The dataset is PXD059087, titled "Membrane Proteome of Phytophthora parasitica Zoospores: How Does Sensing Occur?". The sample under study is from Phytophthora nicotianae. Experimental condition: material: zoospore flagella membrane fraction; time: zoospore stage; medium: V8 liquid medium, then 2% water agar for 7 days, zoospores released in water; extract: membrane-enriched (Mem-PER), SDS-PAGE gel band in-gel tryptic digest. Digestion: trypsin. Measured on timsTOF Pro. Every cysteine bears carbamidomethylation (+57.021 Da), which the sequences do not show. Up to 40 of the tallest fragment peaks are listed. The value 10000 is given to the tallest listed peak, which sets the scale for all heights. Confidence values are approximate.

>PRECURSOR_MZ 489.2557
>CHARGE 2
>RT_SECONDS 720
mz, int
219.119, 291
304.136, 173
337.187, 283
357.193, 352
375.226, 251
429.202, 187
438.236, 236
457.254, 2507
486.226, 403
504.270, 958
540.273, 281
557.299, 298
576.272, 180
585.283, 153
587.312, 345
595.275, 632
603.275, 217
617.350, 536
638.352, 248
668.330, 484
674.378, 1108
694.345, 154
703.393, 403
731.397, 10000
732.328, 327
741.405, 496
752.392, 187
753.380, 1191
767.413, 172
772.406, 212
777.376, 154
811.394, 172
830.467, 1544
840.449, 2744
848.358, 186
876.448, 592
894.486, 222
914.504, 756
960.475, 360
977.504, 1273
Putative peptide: M[+15.9949]VGGIEEVK
Estimated probability: 99%
Theoretical neutral mass: 976.4899 Da; Precursor mass error: +7.1 ppm; Explained intensity: 64%; Bond coverage: 7 of 8; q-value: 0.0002; Measured neutral mass: 976.497 Da; Specificity: one end was not made by the enzyme
Assignments: 219.12 (a2) | 304.14 (b3) | 357.19 (y7-H2O 2+) | 375.23 (y3) | 429.20 (GIEE internal) | 457.25 (precursor-CH4SO 2+) | 504.27 (y4) | 617.35 (y5) | 668.33 (b7-CH4SO) | 674.38 (y6) | 731.40 (y7) | 732.33 (b7) | 830.47 (y8) | 977.50 (precursor)